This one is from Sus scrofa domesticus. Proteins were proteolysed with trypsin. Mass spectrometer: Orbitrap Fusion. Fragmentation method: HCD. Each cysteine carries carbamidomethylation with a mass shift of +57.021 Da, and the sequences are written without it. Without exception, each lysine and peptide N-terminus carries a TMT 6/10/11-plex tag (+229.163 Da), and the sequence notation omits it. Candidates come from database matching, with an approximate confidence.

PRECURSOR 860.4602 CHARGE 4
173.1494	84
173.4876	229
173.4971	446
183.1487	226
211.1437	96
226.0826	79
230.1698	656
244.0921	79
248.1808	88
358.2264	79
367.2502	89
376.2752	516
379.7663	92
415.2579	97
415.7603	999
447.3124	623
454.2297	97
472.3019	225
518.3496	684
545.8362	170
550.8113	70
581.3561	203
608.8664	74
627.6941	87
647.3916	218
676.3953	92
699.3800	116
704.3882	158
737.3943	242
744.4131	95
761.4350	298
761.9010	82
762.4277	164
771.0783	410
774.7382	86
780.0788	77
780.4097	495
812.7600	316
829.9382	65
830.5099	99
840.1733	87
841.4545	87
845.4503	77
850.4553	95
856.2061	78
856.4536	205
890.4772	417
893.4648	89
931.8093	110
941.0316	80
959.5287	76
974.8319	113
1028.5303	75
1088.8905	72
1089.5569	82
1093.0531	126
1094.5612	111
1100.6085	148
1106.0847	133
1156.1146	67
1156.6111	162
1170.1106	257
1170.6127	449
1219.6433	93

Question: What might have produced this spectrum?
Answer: QKDIFAMDDKSENEPIENEAAK, near certain

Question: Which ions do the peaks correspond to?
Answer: 376.2752 = y1 +K, 447.3124 = y2 +A, 518.3496 = y3 +A, 647.3916 = y4 +E, 761.4350 = y5 +N, 890.4772 = y6 +E, 1100.6085 = y8 +PI, 550.8113 = y8^2+, 358.2264 = b1 +Q, 830.5099 = b3 +KD, 415.7603 = b3^2+, 472.3019 = b4^2+ +I, 545.8362 = b5^2+ +F, 581.3561 = b6^2+ +A, 704.3882 = b8^2+ +MD, 761.9010 = b9^2+ +D, 699.3800 = b12^3+ +KSE, 737.3943 = b13^3+ +N, 1170.1106 = b14^2+ +E, 780.4097 = b14^3+, 812.7600 = b15^3+ +P, 850.4553 = b16^3+ +I, 893.4648 = b17^3+ +E, 744.4131 = y5-17, 856.2061 = p-17^4+, 183.1487 = int. PI-28, 211.1437 = int. PI, 226.0826 = int. EN-18, 244.0921 = int. EN, 454.2297 = int. NEPI, 230.1698 = intact tag, 856.4536 = p-17^4+ iso1, 1170.6127 = b14^2+ iso1

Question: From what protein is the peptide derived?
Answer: Succinate--CoA ligase [GDP-forming] subunit beta, mitochondrial (SUCLG2, P53590), residues 271 to 292 (other genes whose proteins hold it: 1).

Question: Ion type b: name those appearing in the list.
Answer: b1, b3, b4, b5, b6, b8, b9, b12, b13, b14, b15, b16 and b17.

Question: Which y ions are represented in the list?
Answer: y1, y2, y3, y4, y5, y6 and y8.

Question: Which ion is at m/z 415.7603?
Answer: m/z 415.7603 is b3^2+: the first 3 residues (QKD), charge 2+.